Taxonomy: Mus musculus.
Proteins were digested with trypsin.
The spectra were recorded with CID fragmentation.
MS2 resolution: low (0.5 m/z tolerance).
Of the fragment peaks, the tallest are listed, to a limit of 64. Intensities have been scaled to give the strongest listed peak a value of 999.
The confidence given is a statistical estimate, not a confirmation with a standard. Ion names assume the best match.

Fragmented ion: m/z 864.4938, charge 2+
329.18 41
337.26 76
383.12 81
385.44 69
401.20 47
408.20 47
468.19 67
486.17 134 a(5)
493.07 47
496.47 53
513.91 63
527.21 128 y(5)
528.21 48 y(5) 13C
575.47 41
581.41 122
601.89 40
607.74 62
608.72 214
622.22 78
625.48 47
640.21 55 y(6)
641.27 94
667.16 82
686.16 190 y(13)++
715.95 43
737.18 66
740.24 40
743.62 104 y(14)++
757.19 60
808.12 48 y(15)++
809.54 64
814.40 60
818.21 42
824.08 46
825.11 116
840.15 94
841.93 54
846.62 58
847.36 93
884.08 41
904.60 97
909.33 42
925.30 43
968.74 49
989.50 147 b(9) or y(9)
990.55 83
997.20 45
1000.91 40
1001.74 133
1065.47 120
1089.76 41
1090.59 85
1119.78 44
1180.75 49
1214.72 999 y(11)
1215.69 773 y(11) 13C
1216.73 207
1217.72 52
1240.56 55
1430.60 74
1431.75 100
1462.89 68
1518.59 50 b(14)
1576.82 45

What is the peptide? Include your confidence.
IEDGVPQHLVLFLGGK[Label:13C(6)]
Confidence: near certain

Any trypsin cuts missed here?
None present.

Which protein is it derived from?
Collagen alpha-3(VI) chain (Col6a3, E9PWQ3), residues 1533 to 1548.

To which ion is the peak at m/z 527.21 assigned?
The signal at m/z 527.21 corresponds to y(5), namely the last 5 residues (FLGGK), charge 1+.

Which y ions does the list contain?
y5, y6, y11, y13, y14 and y15.